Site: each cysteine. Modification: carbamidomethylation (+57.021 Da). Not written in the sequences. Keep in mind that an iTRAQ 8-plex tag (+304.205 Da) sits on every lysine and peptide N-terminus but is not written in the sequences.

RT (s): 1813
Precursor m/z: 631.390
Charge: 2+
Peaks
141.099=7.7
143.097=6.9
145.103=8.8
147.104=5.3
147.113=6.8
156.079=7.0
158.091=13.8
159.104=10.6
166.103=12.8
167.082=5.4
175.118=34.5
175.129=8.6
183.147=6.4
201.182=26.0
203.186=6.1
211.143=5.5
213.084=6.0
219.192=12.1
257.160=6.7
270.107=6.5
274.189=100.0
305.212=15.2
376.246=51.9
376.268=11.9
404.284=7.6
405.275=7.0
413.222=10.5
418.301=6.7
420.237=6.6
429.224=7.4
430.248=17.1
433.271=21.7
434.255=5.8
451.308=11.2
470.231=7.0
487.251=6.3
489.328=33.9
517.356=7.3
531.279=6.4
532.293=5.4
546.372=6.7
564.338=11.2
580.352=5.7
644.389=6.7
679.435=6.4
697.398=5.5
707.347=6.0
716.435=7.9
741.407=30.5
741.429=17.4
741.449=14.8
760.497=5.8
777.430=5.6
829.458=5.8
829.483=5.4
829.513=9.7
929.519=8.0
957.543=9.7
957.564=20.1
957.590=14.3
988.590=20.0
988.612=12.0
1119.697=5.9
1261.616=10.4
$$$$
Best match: QITLIDVR
Reliability: 99%
Other candidates: none
Elemental formula: C49[13C]7H100N15[15N]O16 | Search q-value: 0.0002 | Protein: Sulfurtransferase (PPIF, A0ABI7WX15) | Order taken from the database: T3-L4, I5-D6
Peaks accounted for: 175.118 (y1), 274.189 (y2), 716.435 (y6), 829.513 (y7), 433.271 (b1), 760.497 (b4), 988.590 (b6), 158.091 (y1-NH3), 257.160 (y2-NH3), 405.275 (a1), 305.212 (whole tag)

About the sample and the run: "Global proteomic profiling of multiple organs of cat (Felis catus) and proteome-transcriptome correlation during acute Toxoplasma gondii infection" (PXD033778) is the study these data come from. Organism of origin: Felis catus. Digestion of the proteins employed trypsin. Mass spectrometer: TripleTOF 5600.